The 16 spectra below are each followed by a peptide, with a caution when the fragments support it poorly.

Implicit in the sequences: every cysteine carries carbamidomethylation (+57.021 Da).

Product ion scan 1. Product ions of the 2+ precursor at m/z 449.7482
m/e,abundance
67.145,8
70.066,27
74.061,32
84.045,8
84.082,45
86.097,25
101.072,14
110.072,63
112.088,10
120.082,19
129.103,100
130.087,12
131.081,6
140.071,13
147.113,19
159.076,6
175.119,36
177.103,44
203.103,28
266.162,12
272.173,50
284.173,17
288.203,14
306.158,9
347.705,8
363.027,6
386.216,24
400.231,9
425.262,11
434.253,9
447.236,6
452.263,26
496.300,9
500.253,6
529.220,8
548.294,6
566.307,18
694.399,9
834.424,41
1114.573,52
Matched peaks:
147.113 y1+ +K
284.173 y2+ +H
452.263 y4+ +PA
566.307 y5+ +N
694.399 y6+ +K
347.705 y6++
447.236 b4+
129.103 y1-H2O+
130.087 y1-NH3+
266.162 y2-H2O+
434.253 y4-H2O+
177.103 a2+
306.158 internal PAH
70.066 immonium P
84.082 immonium K-NH3
110.072 immonium H
120.082 immonium F
ID: GFKNPAHK (confidence 99%)
Calculated mass: 897.4821 Da
Taxon: Streptomyces rimosus
Measured neutral mass: 897.482 Da

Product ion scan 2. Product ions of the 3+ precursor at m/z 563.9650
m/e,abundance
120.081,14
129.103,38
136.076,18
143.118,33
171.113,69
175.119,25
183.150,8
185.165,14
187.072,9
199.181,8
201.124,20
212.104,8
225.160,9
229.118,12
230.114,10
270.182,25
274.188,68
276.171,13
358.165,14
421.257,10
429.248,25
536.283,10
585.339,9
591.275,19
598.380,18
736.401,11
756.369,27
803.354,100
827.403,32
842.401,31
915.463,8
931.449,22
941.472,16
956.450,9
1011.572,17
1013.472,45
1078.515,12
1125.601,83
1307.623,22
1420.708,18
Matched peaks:
175.119 y1+ +R
274.188 y2+ +V
591.275 y5+ +SDD
803.354 y7+ +PD
931.449 y8+ +K
1078.515 y9+ +F
1307.623 y12+ +GAT
1420.708 y13+ +L
171.113 b2+ +VA
270.182 b3+ +V
143.118 a2+
212.104 internal GAT-H2O
230.114 internal GAT
276.171 internal FK
120.081 immonium F
ID: VAVLGATFKPDSDDVR (confidence 99%)
Calculated mass: 1688.8733 Da
Taxon: Streptomyces rimosus
Measured neutral mass: 1688.873 Da

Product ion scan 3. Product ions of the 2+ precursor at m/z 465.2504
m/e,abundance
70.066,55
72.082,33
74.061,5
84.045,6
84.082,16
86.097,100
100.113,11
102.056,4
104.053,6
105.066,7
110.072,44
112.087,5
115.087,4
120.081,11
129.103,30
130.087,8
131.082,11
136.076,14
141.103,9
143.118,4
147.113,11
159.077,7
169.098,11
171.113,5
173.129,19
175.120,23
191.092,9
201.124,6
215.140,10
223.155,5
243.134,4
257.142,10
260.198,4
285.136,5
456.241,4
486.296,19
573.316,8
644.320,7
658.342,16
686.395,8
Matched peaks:
147.113 y1+ +K
486.296 y4+ +PLE
658.342 y6+ +GD
159.077 b2+ +AS
129.103 y1-H2O+
130.087 y1-NH3+
131.082 a2+
456.241 p-H2O++
143.118 internal LG-CO
171.113 internal LG
173.129 internal SL-CO
201.124 internal SL
215.140 internal LE-CO
243.134 internal LE
70.066 immonium P
84.045 immonium E-H2O
84.082 immonium K-NH3
86.097 immonium L/I
102.056 immonium E
ID: ASLGDPLEK (confidence 98%)
Calculated mass: 928.4866 Da
Taxon: Streptomyces rimosus
Measured neutral mass: 928.486 Da

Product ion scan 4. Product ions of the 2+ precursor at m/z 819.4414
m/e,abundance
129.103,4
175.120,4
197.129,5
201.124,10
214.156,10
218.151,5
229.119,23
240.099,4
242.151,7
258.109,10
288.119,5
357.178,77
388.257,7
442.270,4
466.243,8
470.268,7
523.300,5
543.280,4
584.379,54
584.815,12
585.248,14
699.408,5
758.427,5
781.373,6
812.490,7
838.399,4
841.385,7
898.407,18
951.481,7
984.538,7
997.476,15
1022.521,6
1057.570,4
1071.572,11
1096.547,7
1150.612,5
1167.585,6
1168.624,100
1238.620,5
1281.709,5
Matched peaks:
218.151 y2+ +AK
388.257 y4+ +GL
584.379 y6+ +PV
699.408 y7+ +D
812.490 y8+ +L
984.538 y10+ +GD
1071.572 y11+ +S
1168.624 y12+ +P
584.815 y12++
1281.709 y13+ +L
229.119 b2+ +VE
357.178 b3+ +Q
470.268 b4+ +L
129.103 y1-H2O+
1150.612 y12-H2O+
201.124 a2+
442.270 a4+
197.129 internal PV
214.156 internal QL-CO
240.099 internal EQ-H2O
242.151 internal QL
258.109 internal EQ
ID: VEQLPSGDLDPVGLAK (confidence 99%)
Calculated mass: 1636.8672 Da
Taxon: Streptomyces rimosus
Measured neutral mass: 1636.868 Da

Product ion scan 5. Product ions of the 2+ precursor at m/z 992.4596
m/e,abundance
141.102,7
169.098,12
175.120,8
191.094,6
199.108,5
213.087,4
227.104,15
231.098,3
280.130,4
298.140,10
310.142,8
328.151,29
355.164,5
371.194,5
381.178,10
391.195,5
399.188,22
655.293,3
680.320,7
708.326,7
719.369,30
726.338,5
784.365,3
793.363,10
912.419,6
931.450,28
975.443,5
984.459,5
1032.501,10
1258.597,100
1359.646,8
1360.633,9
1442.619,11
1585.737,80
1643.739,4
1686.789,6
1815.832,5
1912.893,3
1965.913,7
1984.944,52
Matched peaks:
175.120 y1+ +R
391.195 y3+ +SE
719.369 y7+
931.450 y9+ +PD
1032.501 y10+ +T
1258.597 y12+ +PE
1359.646 y13+ +T
680.320 y13++
1585.737 y15+ +PE
1686.789 y16+ +T
1815.832 y17+ +E
1912.893 y18+ +P
169.098 b2+ +AP
298.140 b3+ +E
399.188 b4+ +T
726.338 b7+ +PET
784.365 y15-H2O++
280.130 b3-H2O+
381.178 b4-H2O+
708.326 b7-H2O+
141.102 a2+
371.194 a4+
199.108 internal TP
213.087 internal PD
227.104 internal PE
231.098 internal ET
310.142 internal PET-H2O
328.151 internal PET
655.293 internal PETPET
ID: APETPETPETPDGTAVSER (confidence 99%)
Calculated mass: 1982.9069 Da
Taxon: Streptomyces rimosus
Measured neutral mass: 1982.905 Da

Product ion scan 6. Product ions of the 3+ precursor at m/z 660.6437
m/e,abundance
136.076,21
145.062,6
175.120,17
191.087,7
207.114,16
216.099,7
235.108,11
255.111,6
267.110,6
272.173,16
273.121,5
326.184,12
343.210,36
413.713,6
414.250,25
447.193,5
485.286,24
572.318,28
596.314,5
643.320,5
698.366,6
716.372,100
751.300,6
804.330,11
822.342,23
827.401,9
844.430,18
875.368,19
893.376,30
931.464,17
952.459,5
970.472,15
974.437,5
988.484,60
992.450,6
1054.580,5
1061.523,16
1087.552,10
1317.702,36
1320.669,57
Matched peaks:
175.120 y1+ +R
343.210 y3+ +PA
414.250 y4+ +A
485.286 y5+ +A
572.318 y6+ +S
716.372 y8+ +GS
844.430 y9+ +Q
931.464 y10+ +S
988.484 y11+ +G
1087.552 y12+ +V
235.108 b2+ +YA
751.300 b10+
822.342 b11+ +A
893.376 b12+ +A
992.450 b13+ +V
326.184 y3-NH3+
698.366 y8-H2O+
827.401 y9-NH3+
413.713 y9-H2O++
970.472 y11-H2O+
804.330 b11-H2O+
875.368 b12-H2O+
974.437 b13-H2O+
207.114 a2+
145.062 internal GS
216.099 internal SQ
255.111 internal GSQ-H2O
273.121 internal GSQ
136.076 immonium Y
ID: YAGGSGGGSGAAVGSQGSSAAPAR (confidence 99%)
Calculated mass: 1978.9093 Da
Taxon: Streptomyces rimosus
Measured neutral mass: 1978.909 Da

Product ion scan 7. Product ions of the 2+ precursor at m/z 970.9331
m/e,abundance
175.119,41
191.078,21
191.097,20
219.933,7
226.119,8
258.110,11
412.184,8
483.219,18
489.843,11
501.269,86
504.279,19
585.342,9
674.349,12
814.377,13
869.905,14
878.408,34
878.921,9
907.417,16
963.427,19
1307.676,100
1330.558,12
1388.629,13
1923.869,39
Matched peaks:
501.269 y5+
258.110 b3+ +[Acetyl]-SGA
412.184 b5+ +GP
483.219 b6+ +A
226.119 internal AGP
ID: [Acetyl]-SGAGPAAGGGQGDGADTAPAGEK (confidence 60%)
Measured neutral mass: 1939.852 Da

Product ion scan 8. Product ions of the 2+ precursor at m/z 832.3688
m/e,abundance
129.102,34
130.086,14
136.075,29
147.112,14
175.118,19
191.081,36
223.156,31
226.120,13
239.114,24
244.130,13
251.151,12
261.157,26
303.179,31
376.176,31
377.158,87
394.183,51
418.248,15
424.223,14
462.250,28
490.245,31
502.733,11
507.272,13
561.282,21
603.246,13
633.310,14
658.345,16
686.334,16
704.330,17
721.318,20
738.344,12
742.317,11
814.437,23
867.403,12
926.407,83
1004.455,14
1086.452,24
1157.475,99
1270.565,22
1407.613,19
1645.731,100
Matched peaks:
147.112 y1+ +K
261.157 y2+ +N
424.223 y3+ +Y
742.317 y6+ +CGT
926.407 y8+ +PS
1086.452 y9+ +C
1157.475 y10+ +A
1270.565 y11+ +I
1407.613 y12+ +H
394.183 b3+ +QQH
507.272 b4+ +I
738.344 b6+ +AC
129.102 y1-H2O+
130.086 y1-NH3+
244.130 y2-NH3+
239.114 b2-H2O+
376.176 b3-H2O+
377.158 b3-NH3+
490.245 b4-NH3+
561.282 b5-NH3+
721.318 b6-NH3+
223.156 internal HI-CO
251.151 internal HI
136.075 immonium Y
ID: QQHIACPSCGTYNK (confidence 99%)
Calculated mass: 1662.7243 Da
Taxon: Streptomyces rimosus
Measured neutral mass: 1662.723 Da

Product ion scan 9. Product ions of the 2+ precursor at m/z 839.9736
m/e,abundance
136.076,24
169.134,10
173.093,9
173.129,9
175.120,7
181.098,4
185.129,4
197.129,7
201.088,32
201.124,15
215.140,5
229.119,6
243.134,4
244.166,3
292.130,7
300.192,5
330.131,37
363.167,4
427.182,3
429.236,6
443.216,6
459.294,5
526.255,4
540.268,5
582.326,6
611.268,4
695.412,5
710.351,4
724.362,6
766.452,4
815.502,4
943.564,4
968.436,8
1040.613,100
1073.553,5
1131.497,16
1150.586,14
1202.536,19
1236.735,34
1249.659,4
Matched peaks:
459.294 y5+
815.502 y9+
943.564 y11+ +GA
1040.613 y12+ +P
1236.735 y14+ +PV
201.088 b2+ +AE
330.131 b3+ +E
443.216 b4+ +L
540.268 b5+ +P
201.124 y2-NH3+
173.093 a2+
169.134 internal PV-CO
185.129 internal LA
197.129 internal PV
215.140 internal EL-CO
243.134 internal EL
300.192 internal SLV
ID: AEELPVPGAGSLVLAGAK (confidence 90%)
Calculated mass: 1677.9301 Da
Taxon: Streptomyces rimosus
Measured neutral mass: 1677.933 Da

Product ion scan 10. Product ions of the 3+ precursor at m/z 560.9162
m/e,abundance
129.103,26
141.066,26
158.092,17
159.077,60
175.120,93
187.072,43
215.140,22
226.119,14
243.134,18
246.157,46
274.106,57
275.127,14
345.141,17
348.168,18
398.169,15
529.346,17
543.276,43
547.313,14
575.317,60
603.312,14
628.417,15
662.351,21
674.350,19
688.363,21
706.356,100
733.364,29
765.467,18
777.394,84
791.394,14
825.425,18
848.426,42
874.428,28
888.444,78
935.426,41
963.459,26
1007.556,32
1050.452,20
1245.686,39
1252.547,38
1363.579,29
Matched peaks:
733.364 y5+
935.426 y7+ +SD
1050.452 y8+ +D
1252.547 y10+ +TT
187.072 b2+ +GE
129.103 y1-H2O+
1363.579 y11-H2O+
159.077 a2+
ID: GEIETTDSDWDREK (confidence 90%)
Calculated mass: 1679.7275 Da
Taxon: Streptomyces rimosus
Measured neutral mass: 1679.727 Da

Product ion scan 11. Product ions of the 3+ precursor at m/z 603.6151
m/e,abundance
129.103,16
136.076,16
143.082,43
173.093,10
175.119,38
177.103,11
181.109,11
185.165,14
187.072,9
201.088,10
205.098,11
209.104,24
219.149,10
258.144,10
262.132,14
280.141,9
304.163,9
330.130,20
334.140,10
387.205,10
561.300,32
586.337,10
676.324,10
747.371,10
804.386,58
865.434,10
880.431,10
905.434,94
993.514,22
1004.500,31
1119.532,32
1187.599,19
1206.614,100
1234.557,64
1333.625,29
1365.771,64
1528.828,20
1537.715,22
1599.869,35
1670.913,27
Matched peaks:
561.300 y4+
676.324 y5+ +D
747.371 y6+ +A
804.386 y7+ +G
905.434 y8+ +T
1004.500 y9+ +V
1119.532 y10+ +D
1234.557 y11+ +D
1333.625 y12+ +V
1537.715 y14+ +GF
143.082 b2+ +AA
129.103 y1-H2O+
258.144 y2-H2O+
173.093 internal AE-CO
177.103 internal GF-CO
187.072 internal EG
201.088 internal AE
205.098 internal GF
330.130 internal VDD
334.140 internal EGF
ID: AAEGFVDDVTGADEREK (confidence 99%)
Calculated mass: 1807.8224 Da
Taxon: Streptomyces rimosus
Measured neutral mass: 1807.823 Da

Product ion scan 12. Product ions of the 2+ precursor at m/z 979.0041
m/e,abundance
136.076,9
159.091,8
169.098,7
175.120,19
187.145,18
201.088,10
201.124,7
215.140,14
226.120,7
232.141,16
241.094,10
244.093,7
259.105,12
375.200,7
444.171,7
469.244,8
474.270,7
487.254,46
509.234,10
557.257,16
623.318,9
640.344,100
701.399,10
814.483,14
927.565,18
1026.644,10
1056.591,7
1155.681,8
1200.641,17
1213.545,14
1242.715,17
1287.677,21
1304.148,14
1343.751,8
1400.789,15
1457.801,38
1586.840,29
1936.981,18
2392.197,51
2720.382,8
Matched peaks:
175.120 y1+ +R
232.141 y2+ +G
640.344 y6+
1056.591 y10+
1200.641 y12+ +GS
1287.677 y13+ +S
557.257 b6+
623.318 y6-NH3+
ID: ADVEAALSGSGFLVPPVDGR (confidence 90%)
Calculated mass: 1955.9953 Da
Taxon: Streptomyces rimosus
Measured neutral mass: 1955.994 Da

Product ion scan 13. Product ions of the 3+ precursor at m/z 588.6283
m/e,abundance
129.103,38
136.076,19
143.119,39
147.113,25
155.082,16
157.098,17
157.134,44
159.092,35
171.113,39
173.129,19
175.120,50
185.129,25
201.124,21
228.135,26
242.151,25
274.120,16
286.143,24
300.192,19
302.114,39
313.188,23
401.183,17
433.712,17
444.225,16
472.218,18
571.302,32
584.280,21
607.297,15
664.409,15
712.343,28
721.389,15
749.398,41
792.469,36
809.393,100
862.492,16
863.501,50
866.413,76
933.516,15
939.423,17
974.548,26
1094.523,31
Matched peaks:
147.113 y1+ +K
584.280 y6+
712.343 y8+ +GA
809.393 y9+ +P
866.413 y10+ +G
433.712 y10++
1094.523 y12+ +DI
171.113 b2+ +VA
286.143 b3+ +D
472.218 b4+ +W
129.103 y1-H2O+
143.119 a2+
444.225 a4+
401.183 internal DWV
159.092 immonium W
ID: VADWVVDIGPGAGEHGGK (confidence 99%)
Calculated mass: 1762.8638 Da
Taxon: Streptomyces rimosus
Measured neutral mass: 1762.863 Da

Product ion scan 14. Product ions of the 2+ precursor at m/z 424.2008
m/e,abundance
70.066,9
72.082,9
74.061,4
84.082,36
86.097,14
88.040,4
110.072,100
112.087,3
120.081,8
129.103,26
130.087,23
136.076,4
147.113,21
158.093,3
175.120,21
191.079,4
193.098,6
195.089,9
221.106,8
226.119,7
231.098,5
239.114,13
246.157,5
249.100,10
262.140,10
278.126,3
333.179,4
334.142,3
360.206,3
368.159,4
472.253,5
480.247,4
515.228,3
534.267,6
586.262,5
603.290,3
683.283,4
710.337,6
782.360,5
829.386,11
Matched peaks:
147.113 y1+ +K
262.140 y2+ +D
333.179 y3+ +A
480.247 y4+ +F
710.337 y6+ +TE
239.114 b2+ +HT
368.159 b3+ +E
515.228 b4+ +F
586.262 b5+ +A
129.103 y1-H2O+
130.087 y1-NH3+
221.106 b2-H2O+
683.283 b6-H2O+
231.098 internal TE
334.142 internal FAD
74.061 immonium T
84.082 immonium K-NH3
88.040 immonium D
110.072 immonium H
120.081 immonium F
ID: HTEFADK (confidence 99%)
Calculated mass: 846.3872 Da
Taxon: Streptomyces rimosus
Measured neutral mass: 846.387 Da

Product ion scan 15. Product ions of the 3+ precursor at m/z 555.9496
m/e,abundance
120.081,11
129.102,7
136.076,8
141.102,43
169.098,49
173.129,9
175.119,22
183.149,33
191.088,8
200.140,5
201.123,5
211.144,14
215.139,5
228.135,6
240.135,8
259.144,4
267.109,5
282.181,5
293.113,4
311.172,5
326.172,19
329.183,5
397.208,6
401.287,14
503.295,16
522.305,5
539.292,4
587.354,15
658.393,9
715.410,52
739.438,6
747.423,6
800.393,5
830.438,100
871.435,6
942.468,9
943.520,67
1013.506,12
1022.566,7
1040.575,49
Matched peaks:
175.119 y1+ +R
503.295 y5+
201.123 b2+ +TV
173.129 a2+
136.076 immonium Y
ID: TVYELDVDEVGASLR (confidence 60%)
Measured neutral mass: 1664.827 Da

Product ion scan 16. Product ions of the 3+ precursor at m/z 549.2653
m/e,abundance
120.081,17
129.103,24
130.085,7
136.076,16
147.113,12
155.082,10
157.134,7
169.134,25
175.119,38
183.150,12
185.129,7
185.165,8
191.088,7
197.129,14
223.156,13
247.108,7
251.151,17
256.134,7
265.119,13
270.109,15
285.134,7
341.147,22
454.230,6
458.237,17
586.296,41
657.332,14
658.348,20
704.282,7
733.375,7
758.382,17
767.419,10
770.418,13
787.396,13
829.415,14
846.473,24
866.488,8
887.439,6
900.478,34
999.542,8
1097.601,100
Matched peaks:
175.119 y1+ +R
458.237 y4+ +PAD
586.296 y6+ +GA
657.332 y7+ +A
758.382 y8+ +T
829.415 y9+ +A
704.282 b7+
256.134 y5-H2O++
285.134 y6-NH3++
265.119 a2+
270.109 internal PGD
341.147 internal APGD
454.230 internal PGDAI
136.076 immonium Y
ID: EYAPGDAIATAGAPADR (confidence 90%)
Calculated mass: 1644.7744 Da
Taxon: Streptomyces rimosus
Measured neutral mass: 1644.774 Da

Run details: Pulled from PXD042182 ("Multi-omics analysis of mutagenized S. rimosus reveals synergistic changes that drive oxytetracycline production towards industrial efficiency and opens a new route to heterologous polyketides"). Organism(s): Streptomyces rimosus subsp. rimosus. Proteins were digested with trypsin. What were the spectra measured on? Q Exactive HF. The peak lists were processed by MaxQuant, which moves fragments of known charge to their 1+ m/z.